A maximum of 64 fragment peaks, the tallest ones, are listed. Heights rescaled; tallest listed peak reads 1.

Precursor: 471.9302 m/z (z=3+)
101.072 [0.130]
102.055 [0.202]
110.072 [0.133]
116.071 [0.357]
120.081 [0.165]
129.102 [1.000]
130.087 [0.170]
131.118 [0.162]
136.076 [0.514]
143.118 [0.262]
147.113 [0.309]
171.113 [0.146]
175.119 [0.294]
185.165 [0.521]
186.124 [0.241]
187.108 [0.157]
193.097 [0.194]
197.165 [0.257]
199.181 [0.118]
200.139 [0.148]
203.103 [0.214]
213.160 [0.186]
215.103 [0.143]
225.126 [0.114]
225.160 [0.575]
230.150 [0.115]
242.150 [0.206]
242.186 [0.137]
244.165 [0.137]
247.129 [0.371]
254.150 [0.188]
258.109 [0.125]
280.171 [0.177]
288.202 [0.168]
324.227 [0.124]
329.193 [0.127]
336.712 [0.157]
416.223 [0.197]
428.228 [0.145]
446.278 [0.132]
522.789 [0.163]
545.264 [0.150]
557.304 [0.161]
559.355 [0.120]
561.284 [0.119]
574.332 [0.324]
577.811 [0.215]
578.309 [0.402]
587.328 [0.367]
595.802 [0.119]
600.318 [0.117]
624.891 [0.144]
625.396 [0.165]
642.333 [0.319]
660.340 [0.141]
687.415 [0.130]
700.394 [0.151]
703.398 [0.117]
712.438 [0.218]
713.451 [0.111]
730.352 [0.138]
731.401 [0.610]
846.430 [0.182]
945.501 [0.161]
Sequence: IQQVVN(+0.98)ELRGEK 0.99
Calculated mass: 1412.7623 Da; Share of listed intensity explained: 30%; Cleavages seen: 6 of 11
Explained peaks:
147.113 y_1
731.401 y_6
846.430 y_7
945.501 y_8
522.789 y_9^2
242.150 b_2
129.102 y_1-H2O
130.087 y_1-NH3
577.811 y_10-H2O^2
578.309 y_10-NH3^2
642.333 y_11-NH3^2
225.126 b_2-NH3
101.072 imm Q
102.055 imm E

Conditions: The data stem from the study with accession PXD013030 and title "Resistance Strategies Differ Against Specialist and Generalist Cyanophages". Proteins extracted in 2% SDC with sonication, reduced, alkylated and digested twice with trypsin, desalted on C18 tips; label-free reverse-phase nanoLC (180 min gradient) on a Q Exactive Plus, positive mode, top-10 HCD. Conditions of this sample: organism: Synechococcus; treatment: cyanophage infection. The protease used was trypsin. How were the ions fragmented? By HCD.